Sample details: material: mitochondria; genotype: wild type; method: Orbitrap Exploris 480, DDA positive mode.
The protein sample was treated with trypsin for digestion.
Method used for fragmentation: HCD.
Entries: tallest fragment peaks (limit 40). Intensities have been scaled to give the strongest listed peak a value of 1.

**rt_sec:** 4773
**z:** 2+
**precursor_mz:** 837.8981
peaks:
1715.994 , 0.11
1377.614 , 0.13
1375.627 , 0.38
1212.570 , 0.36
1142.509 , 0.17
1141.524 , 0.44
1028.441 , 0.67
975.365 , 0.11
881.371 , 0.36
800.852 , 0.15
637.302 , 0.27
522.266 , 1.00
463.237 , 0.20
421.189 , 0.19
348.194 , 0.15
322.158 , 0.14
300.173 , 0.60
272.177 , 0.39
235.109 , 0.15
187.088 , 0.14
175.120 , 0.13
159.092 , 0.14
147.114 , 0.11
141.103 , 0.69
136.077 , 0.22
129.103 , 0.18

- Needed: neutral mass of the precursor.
  Applying (m/z − 1.00728) × 2 yields 1673.782 Da.

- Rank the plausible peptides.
  IWYALFEDDPYSR
Conf.: near certain

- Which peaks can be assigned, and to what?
  522.266 y4, 1028.441 y8, 300.173 b2, 1141.524 y9, 272.177 a2, 1375.627 y11, 1212.570 y10, 881.371 y7, 637.302 y5, 136.077 Y immonium, 463.237 b3, 421.189 internal WYA, 235.109 internal YA, 348.194 internal YAL, 159.092 W immonium, 175.120 y1

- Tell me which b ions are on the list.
  b2 and b3.

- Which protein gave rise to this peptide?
  Mitochondrial intermediate peptidase (OCT1, P35999), residues 711 to 723.